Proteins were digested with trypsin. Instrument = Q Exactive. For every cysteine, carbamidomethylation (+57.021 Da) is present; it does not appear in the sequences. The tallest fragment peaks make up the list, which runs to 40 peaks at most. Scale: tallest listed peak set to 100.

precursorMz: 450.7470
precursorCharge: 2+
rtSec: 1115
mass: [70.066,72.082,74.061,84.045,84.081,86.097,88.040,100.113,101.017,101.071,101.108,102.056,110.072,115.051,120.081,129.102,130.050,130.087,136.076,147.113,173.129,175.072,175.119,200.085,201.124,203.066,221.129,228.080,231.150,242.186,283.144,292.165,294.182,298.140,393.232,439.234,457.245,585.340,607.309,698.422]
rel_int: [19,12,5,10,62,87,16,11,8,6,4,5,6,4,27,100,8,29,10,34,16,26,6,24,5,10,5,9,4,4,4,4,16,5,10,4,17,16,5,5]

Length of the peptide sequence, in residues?
Peptide length = 7 residues.

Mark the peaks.
y1 147.113
y2 294.182
y3 457.245
y4 585.340
y5 698.422
y6^2 393.232
b2 203.066
b5 607.309
y1-H2O 129.102
y1-NH3 130.087
y3-H2O 439.234
b3-H2O 298.140
a1 88.040
a2 175.072
int. SI-CO 173.129
int. SI 201.124
int. IK 242.186
int. KY 292.165
imm. K-NH3 84.081
imm. L/I 86.097
imm. K 101.108
imm. F 120.081
imm. Y 136.076

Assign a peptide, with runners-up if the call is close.
DSIKYFK (very strong)

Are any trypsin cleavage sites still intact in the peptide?
The number of missed sites is 1: after K4.

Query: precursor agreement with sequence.
Using the theoretical m/z of 450.7449, one obtains an error of +4.6 ppm.

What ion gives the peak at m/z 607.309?
That peak, m/z 607.309, is b5: the first 5 residues (DSIKY), charge 1+.